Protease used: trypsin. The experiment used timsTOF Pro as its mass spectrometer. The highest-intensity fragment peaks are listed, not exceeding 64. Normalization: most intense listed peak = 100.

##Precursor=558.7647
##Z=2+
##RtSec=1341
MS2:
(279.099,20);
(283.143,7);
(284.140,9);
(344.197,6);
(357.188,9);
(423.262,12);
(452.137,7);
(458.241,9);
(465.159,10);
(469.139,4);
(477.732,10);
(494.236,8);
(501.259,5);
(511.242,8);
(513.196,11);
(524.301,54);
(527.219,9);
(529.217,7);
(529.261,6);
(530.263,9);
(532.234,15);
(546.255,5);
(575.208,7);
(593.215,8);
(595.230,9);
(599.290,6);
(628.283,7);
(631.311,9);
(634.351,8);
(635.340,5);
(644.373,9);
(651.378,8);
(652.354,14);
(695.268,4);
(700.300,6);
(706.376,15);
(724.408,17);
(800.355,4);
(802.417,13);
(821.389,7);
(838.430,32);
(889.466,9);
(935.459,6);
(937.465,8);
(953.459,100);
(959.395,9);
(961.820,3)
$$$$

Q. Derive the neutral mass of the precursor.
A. Neutral mass: 1115.515 Da; formula: (m/z − 1.00728) × 2.

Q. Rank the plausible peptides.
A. {"YDDAQTIYK": "99%"}

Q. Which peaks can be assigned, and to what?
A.
- 279.099: b(2)+
- 423.262: y(3)+
- 465.159: b(4)+
- 524.301: y(4)+
- 575.208: b(5)-H2O+
- 593.215: b(5)+
- 634.351: y(5)-H2O+
- 635.340: y(5)-NH3+
- 652.354: y(5)+
- 706.376: y(6)-NH3+
- 821.389: y(7)-NH3+
- 838.430: y(7)+
- 935.459: y(8)-H2O+
- 953.459: y(8)+